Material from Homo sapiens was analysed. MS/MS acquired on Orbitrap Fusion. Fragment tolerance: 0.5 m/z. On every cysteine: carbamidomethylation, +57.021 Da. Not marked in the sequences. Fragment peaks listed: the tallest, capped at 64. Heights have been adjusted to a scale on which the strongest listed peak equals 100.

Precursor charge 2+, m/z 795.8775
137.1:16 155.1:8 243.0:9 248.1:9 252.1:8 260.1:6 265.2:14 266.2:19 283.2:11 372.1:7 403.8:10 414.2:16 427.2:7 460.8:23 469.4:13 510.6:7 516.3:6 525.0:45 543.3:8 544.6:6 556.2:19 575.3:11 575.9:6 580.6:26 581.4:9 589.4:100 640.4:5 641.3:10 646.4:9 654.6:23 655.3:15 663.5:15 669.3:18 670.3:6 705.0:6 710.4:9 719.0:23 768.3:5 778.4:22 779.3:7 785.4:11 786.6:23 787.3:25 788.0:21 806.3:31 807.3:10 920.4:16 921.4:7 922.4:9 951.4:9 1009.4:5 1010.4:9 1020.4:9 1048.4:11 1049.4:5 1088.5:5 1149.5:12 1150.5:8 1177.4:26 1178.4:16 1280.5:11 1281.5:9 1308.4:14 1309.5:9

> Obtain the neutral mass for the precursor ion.
Mass (neutral) 1589.740 Da, computed as (m/z − 1.00728) × 2.

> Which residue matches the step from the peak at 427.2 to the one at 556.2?
The gap is 129.0, which matches glutamate (E), residue mass 129.0.

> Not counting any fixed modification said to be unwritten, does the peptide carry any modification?
Yes, the peptide has a heavy SILAC label on R1 and a heavy SILAC label on K12.

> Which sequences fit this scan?
R[+10.0083]MEELHNQEMQK[+8.0142]
Reliability: firm

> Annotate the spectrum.
155.1 = y1 +K[+8.0142]; 283.2 = y2 +Q; 414.2 = y3 +M; 543.3 = y4 +E; 785.4 = y6 +NQ; 922.4 = y7 +H; 427.2 = b3 +R[+10.0083]ME; 556.2 = b4 +E; 669.3 = b5 +L; 806.3 = b6 +H; 403.8 = b6²⁺; 920.4 = b7 +N; 460.8 = b7²⁺; 1048.4 = b8 +Q; 525.0 = b8²⁺; 1177.4 = b9 +E; 589.4 = b9²⁺; 1308.4 = b10 +M; 719.0 = b11²⁺ +Q; 137.1 = y1-H2O; 265.2 = y2-H2O; 266.2 = y2-NH3; 768.3 = y6-NH3; 641.3 = a5; 1020.4 = a8; 1149.5 = a9; 1280.5 = a10; 670.3 = b5 isotope; 807.3 = b6 isotope; 921.4 = b7 isotope; 1049.4 = b8 isotope; 1178.4 = b9 isotope; 1309.5 = b10 isotope